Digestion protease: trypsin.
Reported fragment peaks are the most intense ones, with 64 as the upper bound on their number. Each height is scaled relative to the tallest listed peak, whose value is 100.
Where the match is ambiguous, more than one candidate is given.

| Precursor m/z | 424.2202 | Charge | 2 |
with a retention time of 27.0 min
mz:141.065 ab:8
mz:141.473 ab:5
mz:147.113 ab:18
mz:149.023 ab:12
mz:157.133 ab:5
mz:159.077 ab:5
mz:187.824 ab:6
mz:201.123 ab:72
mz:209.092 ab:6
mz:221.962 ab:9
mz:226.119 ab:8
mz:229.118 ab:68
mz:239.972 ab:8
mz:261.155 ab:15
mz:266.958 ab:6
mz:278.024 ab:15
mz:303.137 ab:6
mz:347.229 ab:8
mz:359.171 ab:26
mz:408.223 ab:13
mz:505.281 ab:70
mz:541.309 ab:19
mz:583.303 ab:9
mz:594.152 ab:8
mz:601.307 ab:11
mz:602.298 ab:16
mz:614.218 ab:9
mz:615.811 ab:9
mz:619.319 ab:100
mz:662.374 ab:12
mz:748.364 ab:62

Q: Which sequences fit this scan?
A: VENPFNK (confidence 99%)

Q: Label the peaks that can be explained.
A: y1 at 147.11, a2 at 201.12, b2 at 229.12, y2 at 261.16, internal NPF at 359.17, y3 at 408.22, y4 at 505.28, y5-NH3 at 602.30, y5 at 619.32, y6 at 748.36

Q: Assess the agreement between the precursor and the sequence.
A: Calculated m/z: 424.2191; error: +2.7 ppm.

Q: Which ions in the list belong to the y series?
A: y1, y2, y3, y4, y5 and y6.

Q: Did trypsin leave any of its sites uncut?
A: No.

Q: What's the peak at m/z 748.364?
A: m/z 748.364 is identified as y6, representing the last 6 residues (ENPFNK), charge 1+.